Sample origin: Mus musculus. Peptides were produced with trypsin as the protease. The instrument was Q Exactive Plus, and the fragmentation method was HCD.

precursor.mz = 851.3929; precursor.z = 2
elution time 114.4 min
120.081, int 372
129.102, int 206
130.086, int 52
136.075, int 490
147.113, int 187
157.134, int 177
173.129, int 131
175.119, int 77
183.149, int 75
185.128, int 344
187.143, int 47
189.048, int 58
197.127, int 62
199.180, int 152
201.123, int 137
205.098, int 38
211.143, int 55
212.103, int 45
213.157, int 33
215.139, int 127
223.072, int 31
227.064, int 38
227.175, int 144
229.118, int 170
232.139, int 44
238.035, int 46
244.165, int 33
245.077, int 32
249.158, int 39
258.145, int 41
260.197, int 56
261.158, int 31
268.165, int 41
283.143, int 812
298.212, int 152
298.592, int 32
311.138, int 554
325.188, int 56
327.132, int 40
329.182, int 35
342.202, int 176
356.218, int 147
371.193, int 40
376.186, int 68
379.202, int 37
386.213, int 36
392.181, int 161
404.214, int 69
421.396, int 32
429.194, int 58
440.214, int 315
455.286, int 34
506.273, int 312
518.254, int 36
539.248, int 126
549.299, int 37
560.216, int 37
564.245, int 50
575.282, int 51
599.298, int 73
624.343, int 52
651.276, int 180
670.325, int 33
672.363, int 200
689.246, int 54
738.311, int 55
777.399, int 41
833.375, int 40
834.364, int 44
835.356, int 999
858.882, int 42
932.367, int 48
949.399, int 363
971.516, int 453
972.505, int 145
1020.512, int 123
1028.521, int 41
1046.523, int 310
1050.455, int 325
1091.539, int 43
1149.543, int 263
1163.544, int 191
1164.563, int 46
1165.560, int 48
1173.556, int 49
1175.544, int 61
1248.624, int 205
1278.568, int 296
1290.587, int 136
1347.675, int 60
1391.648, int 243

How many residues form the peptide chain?
Residue count: 15.

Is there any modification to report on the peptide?
Reportable modification: yes; carbamidomethylation on C11.

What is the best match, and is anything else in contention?
FYLDLTNPSSC[Carbamidomethyl]GAEK (confidence 99%)

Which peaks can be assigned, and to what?
y8: 835.356
a2: 283.143
b2: 311.138
Imm-Y: 136.075
Imm-F: 120.081
y9: 949.399
y10: 1050.455
y12: 1278.568
y13: 1391.648
y1-H2O: 129.102
y11: 1163.544
y1: 147.113
y6: 651.276
int(LDL): 342.202
int(LD): 229.118
int(YLD): 392.181
int(LD-CO): 201.123
int(LT): 215.139
b4: 539.248
y4: 404.214
int(LT-H2O): 197.127
y7: 738.311
y1-NH3: 130.086
y5: 564.245
y9-NH3: 932.367
int(LT-CO): 187.143
int(NP): 212.103
y2-H2O: 258.145
int(PSSC[Carbamidomethyl]GA): 560.216
y3-H2O: 329.182